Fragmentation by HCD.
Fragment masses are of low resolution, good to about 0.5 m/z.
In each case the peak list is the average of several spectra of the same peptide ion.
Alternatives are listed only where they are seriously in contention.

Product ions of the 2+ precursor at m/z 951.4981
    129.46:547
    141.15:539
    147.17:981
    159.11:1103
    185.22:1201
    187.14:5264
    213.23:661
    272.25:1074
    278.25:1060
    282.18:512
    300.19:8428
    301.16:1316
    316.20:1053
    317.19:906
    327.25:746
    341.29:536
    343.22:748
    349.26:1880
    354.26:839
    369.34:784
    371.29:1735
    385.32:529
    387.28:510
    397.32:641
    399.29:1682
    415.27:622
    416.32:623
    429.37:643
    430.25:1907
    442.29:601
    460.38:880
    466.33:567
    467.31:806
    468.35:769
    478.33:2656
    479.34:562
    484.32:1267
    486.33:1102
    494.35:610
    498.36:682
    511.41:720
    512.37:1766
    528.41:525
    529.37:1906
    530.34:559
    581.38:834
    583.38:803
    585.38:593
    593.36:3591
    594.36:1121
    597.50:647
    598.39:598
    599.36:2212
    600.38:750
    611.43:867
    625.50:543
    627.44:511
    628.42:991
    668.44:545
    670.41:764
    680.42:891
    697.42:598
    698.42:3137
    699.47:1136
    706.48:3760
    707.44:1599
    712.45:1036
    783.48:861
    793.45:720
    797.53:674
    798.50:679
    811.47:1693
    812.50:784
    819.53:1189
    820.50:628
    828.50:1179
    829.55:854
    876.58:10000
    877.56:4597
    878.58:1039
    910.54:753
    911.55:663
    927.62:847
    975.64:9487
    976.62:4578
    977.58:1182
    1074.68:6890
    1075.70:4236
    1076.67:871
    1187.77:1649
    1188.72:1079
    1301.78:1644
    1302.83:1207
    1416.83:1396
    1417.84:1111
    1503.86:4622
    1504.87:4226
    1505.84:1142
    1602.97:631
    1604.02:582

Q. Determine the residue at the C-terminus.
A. Residue: lysine (K).

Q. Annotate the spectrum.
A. 147.17: y1, 159.11: a2, 187.14: b2, 272.25: a3, 278.25: y2, 282.18: b3-H2O, 300.19: b3, 349.26: y3, 371.29: a4, 399.29: b4, 460.38: y4-H2O, 478.33: y4, 479.34: y4 isotope, 486.33: b5, 583.38: b6-H2O, 585.38: y11-H2O^2, 593.36: y5, 594.36: y5 isotope, 697.42: b7-H2O, 698.42: b7-NH3, 699.47: b7-NH3 isotope, 706.48: y6, 707.44: y6 isotope, 811.47: b8-NH3, 812.50: b8-NH3 isotope, 819.53: y7, 820.50: y7 isotope, 828.50: b8, 876.58: y8, 877.56: y8 isotope, 910.54: b9-NH3, 927.62: b9, 975.64: y9, 976.62: y9 isotope, 1074.68: y10, 1075.70: y10 isotope, 1187.77: y11, 1188.72: y11 isotope, 1301.78: y12, 1302.83: y12 isotope, 1416.83: y13, 1417.84: y13 isotope, 1503.86: y14, 1504.87: y14 isotope, 1602.97: y15, 1604.02: y15 isotope

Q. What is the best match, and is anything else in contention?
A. {"GELVSDNLVVGIIDEAMK": "99%"}